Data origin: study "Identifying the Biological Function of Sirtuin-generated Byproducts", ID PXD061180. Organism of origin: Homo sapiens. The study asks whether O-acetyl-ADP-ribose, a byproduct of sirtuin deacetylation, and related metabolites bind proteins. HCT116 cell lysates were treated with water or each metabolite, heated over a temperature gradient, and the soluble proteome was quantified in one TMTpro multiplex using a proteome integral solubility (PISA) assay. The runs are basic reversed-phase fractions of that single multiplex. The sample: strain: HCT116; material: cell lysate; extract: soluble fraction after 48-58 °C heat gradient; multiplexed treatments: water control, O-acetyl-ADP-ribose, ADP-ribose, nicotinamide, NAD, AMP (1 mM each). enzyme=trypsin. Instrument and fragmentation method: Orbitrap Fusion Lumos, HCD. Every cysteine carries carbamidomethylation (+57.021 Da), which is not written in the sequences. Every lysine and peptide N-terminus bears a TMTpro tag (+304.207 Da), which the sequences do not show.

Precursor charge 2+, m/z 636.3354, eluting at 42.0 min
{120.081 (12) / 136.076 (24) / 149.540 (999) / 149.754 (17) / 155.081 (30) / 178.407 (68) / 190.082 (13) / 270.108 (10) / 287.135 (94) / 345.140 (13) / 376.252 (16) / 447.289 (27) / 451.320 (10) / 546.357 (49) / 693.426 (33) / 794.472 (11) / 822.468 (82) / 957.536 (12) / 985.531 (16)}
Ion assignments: 120.081 is Imm-F, 136.076 is Imm-Y, 190.082 is y2, 270.108 is y3-NH3, 287.135 is y3, 376.252 is b1, 447.289 is b2, 546.357 is b3, 693.426 is b4, 794.472 is a5, 822.468 is b5, 957.536 is a6, 985.531 is b6
Candidate: AAVFEYPGN
Probability correct: 99%
Mass error: +3.5 ppm; Explained intensity: 26%; Cleavages seen: 7 of 8; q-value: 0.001; Source protein: 3-ketoacyl-CoA thiolase, peroxisomal (ACAA1, P09110); Protein positions: 416-424; Protein's organism: Homo sapiens; Termini: one end was not made by the enzyme